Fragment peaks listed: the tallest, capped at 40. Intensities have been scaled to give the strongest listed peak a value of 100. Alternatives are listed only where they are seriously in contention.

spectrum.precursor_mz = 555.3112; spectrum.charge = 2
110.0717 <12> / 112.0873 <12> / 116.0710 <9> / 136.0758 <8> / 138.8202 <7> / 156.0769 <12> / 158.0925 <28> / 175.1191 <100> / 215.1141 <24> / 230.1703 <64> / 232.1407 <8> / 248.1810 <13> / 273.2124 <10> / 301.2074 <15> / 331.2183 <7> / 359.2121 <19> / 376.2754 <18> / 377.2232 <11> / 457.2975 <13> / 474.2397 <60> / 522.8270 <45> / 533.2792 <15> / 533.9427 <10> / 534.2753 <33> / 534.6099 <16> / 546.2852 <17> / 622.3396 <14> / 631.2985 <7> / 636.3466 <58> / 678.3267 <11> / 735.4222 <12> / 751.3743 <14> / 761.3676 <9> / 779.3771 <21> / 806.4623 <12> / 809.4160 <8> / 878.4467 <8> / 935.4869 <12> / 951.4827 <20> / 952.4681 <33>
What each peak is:
y1: 175.1191
y7: 809.4160
b1: 301.2074
b4: 622.3396
b5: 735.4222
b6: 806.4623
y1-NH3: 158.0925
a1: 273.2124
imm(R-NH3): 112.0873
imm(Y): 136.0758
tag ion: 230.1703
Candidate sequences:
  [TMT6plex]-AYASLAER: 99%
Calculated monoisotopic mass: 1108.6080 Da
Precursor error: -0.1 ppm
Matched intensity: 34%
Bonds covered: 5 of 7
Precursor neutral mass: 1108.608 Da
Order not fixed by the main ion series: Y2-S4

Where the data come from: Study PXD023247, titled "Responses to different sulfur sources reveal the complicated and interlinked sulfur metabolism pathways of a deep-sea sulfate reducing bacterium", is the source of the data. The material is from Oceanidesulfovibrio marinus. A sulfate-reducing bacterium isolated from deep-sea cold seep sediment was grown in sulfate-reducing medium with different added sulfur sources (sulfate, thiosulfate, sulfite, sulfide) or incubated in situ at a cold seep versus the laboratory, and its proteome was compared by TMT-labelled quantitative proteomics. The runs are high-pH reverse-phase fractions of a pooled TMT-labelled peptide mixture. Proteolysis: trypsin. MS instrument: Q Exactive Plus | fragmentation: HCD.